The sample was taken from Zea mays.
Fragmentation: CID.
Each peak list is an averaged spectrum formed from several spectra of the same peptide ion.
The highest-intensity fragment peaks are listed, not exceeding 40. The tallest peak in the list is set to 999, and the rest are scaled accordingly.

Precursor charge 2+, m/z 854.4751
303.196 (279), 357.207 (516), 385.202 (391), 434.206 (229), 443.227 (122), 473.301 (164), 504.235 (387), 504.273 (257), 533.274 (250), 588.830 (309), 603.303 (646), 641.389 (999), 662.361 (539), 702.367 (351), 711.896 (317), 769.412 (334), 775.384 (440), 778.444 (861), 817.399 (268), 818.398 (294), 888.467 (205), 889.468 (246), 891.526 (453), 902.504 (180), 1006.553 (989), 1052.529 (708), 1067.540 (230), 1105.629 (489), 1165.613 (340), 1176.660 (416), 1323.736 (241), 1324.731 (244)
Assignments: 303.196 [y3 +VGK], 473.301 [y5 +AV], 641.389 [y7 +PA], 778.444 [y8 +H], 891.526 [y9 +I], 1006.553 [y10 +D], 1105.629 [y11 +V], 1176.660 [y12 +A], 588.830 [y12^2+], 1323.736 [y13 +F], 662.361 [y13^2+], 711.896 [y14^2+ +V], 769.412 [y15^2+ +D], 385.202 [b4], 603.303 [b6 +FA], 702.367 [b7 +V], 817.399 [b8 +D], 1067.540 [b10 +IH], 357.207 [a4], 1324.731 [y13 13C]
Proposed peptide: VADVFAVDIHPAAVVGK [0.99]
Mods: none | Molecular formula: C79H126N20O22 | Monoisotopic mass: 1706.9356 Da | Intensity explained: 71% | Bond coverage: 11 of 16 | Order taken from the database: V1-A2, P11-A12, A13-V14, V15-K17